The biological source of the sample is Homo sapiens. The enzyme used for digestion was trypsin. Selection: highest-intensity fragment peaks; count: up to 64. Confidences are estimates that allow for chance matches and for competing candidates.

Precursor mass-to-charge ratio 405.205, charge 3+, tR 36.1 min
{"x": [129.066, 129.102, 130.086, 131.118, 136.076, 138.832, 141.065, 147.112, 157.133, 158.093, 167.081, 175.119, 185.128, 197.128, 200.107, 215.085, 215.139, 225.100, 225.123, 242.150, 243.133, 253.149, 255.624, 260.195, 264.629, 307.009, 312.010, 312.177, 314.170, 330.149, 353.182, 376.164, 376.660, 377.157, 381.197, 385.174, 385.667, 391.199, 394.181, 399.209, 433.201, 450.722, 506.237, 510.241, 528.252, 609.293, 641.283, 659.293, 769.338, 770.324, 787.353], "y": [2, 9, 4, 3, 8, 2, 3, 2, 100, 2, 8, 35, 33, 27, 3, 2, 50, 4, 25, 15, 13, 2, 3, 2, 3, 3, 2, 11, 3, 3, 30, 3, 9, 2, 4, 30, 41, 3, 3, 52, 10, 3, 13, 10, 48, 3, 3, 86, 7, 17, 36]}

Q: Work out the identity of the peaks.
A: 175.12 y1 +R, 312.18 y2 +H, 399.21 y3 +S, 200.11 y3(2+), 528.25 y4 +E, 264.63 y4(2+), 659.29 y5 +M, 330.15 y5(2+), 787.35 y6 +Q, 394.18 y6(2+), 450.72 y7(2+) +L, 185.13 b2 +AL, 314.17 b3 +E, 158.09 y1-NH3, 381.20 y3-H2O, 510.24 y4-H2O, 255.62 y4-H2O(2+), 641.28 y5-H2O, 769.34 y6-H2O, 770.32 y6-NH3, 385.17 y6-H2O(2+), 385.67 y6-NH3(2+), 506.24 y8-H2O(2+), 157.13 a2, 215.14 int LE-CO, 225.10 int SH, 225.12 int LE-H2O, 242.15 int LQ, 243.13 int LE

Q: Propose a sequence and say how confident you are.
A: ALELQMESHR (confidence 99%)

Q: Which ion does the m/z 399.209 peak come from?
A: The annotation at m/z 399.209 is y3, which stands for the last 3 residues (SHR), charge 1+.

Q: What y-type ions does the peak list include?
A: y1, y2, y3, y4, y5, y6 and y7.